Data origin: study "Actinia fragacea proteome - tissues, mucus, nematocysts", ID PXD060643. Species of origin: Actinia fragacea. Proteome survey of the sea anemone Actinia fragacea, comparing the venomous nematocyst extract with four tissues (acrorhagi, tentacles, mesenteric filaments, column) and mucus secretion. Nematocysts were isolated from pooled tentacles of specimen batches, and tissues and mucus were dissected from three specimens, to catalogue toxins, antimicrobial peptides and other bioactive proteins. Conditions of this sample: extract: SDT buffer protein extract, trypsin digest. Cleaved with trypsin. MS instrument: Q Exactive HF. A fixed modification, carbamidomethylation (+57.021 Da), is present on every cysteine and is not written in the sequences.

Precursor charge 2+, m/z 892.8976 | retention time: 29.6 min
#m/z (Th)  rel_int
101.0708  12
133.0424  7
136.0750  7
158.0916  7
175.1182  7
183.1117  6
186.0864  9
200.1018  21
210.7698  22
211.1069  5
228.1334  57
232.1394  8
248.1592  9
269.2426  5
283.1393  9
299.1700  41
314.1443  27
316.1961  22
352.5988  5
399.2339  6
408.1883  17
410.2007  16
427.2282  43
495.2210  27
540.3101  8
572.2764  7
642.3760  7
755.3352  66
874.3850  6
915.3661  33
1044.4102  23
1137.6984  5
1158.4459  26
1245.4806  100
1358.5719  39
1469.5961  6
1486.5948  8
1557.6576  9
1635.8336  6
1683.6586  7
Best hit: INAQISNECPYSCTK (very strong)
Modified residues: only the fixed ones | Chemical formula: C73H117N21O27S2 | Calculated mass: 1783.7869 Da | Mass error: -3.5 ppm | Share of listed intensity explained: 83% | Bonds covered: 11 of 14 | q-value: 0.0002 | From protein: Uncharacterized protein LOC116291117 (LOC116291117, A0A6P8HCD2) | Residues: 338-352 | Observed mass: 1783.781 Da | Residues the ladder does not order: I1-N2, P10-Y11, T14-K15
Assigned peaks:
1245.4806 y10
755.3352 y6
228.1334 b2
427.2282 b4
299.1700 b3
1358.5719 y11
915.3661 y7
495.2210 y4
314.1443 internal-NAQ
1158.4459 y9
1044.4102 y8
200.1018 internal-AQ
408.1883 y3
410.2007 b4-NH3
101.0708 imm. Q
1557.6576 y13
248.1592 y2
186.0864 internal-NA
540.3101 b5
136.0750 imm. Y
133.0424 imm. C(cam)
158.0916 internal-NA-CO
399.2339 a4
1469.5961 y12-NH3
211.1069 b2-NH3